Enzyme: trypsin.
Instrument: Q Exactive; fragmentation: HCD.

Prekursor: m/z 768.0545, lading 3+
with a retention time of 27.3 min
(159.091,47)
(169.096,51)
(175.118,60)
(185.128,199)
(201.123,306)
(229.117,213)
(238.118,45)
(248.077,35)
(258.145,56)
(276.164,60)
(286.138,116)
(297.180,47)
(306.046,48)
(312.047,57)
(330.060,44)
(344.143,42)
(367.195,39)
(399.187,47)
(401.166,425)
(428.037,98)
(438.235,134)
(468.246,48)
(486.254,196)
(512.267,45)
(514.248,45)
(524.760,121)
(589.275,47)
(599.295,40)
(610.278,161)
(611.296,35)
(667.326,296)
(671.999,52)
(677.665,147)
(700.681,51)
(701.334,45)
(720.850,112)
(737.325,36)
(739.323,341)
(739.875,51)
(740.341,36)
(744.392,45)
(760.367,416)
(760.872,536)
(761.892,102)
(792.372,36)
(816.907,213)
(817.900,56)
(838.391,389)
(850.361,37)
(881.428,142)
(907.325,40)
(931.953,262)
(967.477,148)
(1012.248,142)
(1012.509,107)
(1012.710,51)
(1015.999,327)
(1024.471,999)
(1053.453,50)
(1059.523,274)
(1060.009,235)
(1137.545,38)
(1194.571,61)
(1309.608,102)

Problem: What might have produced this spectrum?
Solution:
1) ALSPATEIWGVEPAGFDETRR (prob. 0.99)

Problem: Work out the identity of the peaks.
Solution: 159.091 (immonium W); 175.118 (y1); 185.128 (b2); 286.138 (int(GVE)); 399.187 (int(PATE)); 512.267 (int(PATEI)); 524.760 (y9(2+)); 667.326 (y12(2+)); 677.665 (y18(3+)); 760.367 (y13(2+)); 760.872 (y13(2+) 13C); 816.907 (y14(2+)); 881.428 (y15(2+)); 931.953 (y16(2+)); 967.477 (y17(2+)); 1015.999 (y18(2+))